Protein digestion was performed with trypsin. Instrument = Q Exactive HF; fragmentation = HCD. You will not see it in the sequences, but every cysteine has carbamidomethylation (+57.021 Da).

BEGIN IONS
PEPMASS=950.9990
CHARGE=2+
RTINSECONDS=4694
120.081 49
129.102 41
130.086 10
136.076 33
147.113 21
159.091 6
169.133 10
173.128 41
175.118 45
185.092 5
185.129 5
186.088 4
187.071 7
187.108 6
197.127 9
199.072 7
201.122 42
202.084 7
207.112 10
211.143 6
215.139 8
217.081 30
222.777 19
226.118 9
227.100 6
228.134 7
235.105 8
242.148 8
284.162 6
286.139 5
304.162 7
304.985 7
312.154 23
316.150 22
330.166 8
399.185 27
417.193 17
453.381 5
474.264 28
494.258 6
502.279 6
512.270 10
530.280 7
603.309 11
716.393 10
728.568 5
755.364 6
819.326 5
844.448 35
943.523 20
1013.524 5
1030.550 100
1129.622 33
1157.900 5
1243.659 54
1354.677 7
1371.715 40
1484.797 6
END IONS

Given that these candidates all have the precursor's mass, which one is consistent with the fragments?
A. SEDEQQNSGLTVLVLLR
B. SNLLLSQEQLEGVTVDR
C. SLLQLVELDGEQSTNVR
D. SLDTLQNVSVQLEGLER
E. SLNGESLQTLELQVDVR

The peptide is SLDTLQNVSVQLEGLER (D). The matched b and y ions number 2 for A, 3 for B, 2 for C, 16 for D and 2 for E.

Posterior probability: 99%
Fragment matches: 173.128: a2; 175.118: y1; 187.071: internal EG; 187.108: internal VS; 197.127: internal TL-H2O; 199.072: internal DT-H2O; 201.122: b2; 215.139: internal TL; 217.081: internal DT; 228.134: internal VQ; 242.148: internal LQ; 304.162: y2; 312.154: internal LDT-H2O; 316.150: b3; 330.166: internal LDT; 399.185: b4-H2O; 417.193: b4; 474.264: y4; 512.270: b5-H2O; 530.280: b5; 603.309: y5; 716.393: y6; 755.364: b7-NH3; 844.448: y7; 943.523: y8; 1013.524: y9-NH3; 1030.550: y9; 1129.622: y10; 1243.659: y11; 1354.677: y12-NH3; 1371.715: y12; 1484.797: y13